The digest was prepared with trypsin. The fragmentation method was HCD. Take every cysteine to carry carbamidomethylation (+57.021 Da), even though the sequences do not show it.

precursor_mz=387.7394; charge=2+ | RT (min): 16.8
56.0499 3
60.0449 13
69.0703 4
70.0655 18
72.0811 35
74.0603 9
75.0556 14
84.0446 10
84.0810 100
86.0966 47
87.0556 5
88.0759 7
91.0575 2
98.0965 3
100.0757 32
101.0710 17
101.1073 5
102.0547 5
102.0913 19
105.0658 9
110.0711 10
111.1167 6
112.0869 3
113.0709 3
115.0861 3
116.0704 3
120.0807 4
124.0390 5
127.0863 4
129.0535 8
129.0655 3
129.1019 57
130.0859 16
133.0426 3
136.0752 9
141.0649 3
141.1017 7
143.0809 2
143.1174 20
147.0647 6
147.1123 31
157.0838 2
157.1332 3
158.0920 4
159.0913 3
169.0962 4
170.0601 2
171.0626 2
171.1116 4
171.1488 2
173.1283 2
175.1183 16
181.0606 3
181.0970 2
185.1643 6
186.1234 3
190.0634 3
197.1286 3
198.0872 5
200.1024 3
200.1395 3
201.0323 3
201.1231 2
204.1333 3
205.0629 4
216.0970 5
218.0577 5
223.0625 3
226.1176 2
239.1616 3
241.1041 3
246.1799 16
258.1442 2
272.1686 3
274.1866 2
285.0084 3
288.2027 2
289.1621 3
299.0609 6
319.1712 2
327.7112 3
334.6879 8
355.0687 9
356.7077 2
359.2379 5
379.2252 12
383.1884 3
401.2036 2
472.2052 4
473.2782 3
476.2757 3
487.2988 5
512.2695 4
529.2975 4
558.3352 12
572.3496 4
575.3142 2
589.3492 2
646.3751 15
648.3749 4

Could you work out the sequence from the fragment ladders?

Charge 2+ and m/z 387.7394 put the neutral mass of the precursor at 773.464 Da.

y ions, from the C-terminus, starting at water plus a proton (19.018):
y1 147.1123: +128.0945 = K
y2 246.1799: +99.0676 = V
y4 476.2757: +230.0958 = possibly E + T, or M + V (order not shown)
y5 589.3492: +113.0735 = L/I
y6 646.3751: +57.0259 = G
Step from the final y ion to the whole peptide (MH+): 128.10 = K

b series, read from the N-terminus, starting from a proton (1.007):
b2 186.1234: +185.1161 = possibly G + K (order not shown)
b 529.2975: +343.1741 = an unassigned stretch
The whole peptide (MH+ - H2O) lies 227.16 above the last b ion, matching possibly K + V (order not shown)

From these steps alone: KGL[230.0958]VK. Read L as L or I.

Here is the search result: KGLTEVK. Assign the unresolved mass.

TE weighs 230.090, for the gap of 230.0958.
Calculated mass 773.465 Da; observed 773.464 Da.

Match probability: 0.95
Ion assignments:
72.08: immonium V
74.06: immonium T
84.04: immonium E-18
84.08: immonium K-17
86.10: immonium L/I
101.11: a1
102.05: immonium E
129.10: y1-18
130.09: y1-17
147.11: y1
169.10: b2-17
186.12: b2
246.18: y2
379.23: prec-17^2
401.20: internal-GLTE
476.28: y4
512.27: b5-17
529.30: b5
589.35: y5
646.38: y6